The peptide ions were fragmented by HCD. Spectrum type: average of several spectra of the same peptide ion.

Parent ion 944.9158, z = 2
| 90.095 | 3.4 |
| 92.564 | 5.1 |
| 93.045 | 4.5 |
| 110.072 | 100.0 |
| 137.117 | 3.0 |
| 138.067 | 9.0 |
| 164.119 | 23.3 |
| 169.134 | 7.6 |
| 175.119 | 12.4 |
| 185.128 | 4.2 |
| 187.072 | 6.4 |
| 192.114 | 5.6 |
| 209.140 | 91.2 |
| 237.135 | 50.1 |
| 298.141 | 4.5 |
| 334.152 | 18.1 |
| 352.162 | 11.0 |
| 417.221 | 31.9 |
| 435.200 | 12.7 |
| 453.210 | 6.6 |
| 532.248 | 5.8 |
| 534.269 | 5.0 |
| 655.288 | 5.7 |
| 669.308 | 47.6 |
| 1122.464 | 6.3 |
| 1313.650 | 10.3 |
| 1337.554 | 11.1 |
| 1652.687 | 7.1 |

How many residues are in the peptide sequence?
16 amino acid residues.

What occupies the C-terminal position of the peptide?
R, arginine.

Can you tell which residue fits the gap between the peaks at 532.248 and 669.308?
The interval measures 137.060 and matches histidine (H), residue mass 137.059.

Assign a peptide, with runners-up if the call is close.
{"HVDTVCISSYDHDNQR": 0.99}

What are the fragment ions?
y1 175.119, y3 417.221, y4 532.248, y5 669.308, y11 1337.554, y14 1652.687, b2 237.135, b3 352.162, b4 453.210, b6 655.288, b3-H2O 334.152, b4-H2O 435.200, b5-H2O 534.269, a2 209.140, Imm-H 110.072

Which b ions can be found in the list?
b2, b3, b4 and b6.

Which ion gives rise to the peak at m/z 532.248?
m/z 532.248 = y4; the last 4 residues (DNQR), charge 1+.

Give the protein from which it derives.
Xanthine-guanine phosphoribosyltransferase (gpt, P0A9M5), residues 54 to 69.